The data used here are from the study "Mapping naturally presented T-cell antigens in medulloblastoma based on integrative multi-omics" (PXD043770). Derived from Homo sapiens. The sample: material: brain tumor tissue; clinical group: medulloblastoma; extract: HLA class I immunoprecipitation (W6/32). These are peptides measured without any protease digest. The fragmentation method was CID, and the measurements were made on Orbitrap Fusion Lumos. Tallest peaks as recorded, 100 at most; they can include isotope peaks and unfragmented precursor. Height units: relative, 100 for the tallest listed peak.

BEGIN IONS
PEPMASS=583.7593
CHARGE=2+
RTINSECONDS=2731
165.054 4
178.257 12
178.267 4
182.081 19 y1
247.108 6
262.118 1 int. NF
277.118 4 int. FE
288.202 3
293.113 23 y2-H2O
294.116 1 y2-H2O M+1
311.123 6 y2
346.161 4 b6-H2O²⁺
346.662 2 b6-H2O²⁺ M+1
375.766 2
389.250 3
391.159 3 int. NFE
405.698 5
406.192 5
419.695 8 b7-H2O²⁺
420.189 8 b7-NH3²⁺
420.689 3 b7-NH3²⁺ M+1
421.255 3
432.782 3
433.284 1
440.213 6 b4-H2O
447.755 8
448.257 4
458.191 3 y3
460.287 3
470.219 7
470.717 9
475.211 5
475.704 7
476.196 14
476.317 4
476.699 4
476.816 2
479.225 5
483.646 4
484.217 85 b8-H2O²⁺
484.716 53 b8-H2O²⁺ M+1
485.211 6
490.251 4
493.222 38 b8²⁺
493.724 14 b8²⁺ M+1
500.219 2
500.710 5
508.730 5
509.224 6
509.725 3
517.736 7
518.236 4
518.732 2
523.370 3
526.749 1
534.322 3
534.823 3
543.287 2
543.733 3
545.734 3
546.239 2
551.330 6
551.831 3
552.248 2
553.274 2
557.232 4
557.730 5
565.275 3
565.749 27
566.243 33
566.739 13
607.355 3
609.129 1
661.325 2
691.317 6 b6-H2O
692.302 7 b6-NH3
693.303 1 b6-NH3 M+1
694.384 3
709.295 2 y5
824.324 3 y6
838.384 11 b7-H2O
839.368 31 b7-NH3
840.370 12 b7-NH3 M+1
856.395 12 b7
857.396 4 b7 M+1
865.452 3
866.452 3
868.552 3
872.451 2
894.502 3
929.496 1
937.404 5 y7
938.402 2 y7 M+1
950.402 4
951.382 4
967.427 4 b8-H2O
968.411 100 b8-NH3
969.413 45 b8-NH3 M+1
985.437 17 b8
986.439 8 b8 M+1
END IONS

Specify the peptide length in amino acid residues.
Residues: 9.

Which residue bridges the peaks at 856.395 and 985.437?
The difference is 129.042, which corresponds to glutamate (E), residue mass 129.043.

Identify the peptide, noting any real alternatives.
QTLDHNFEY
Assignment confidence: confident, 99%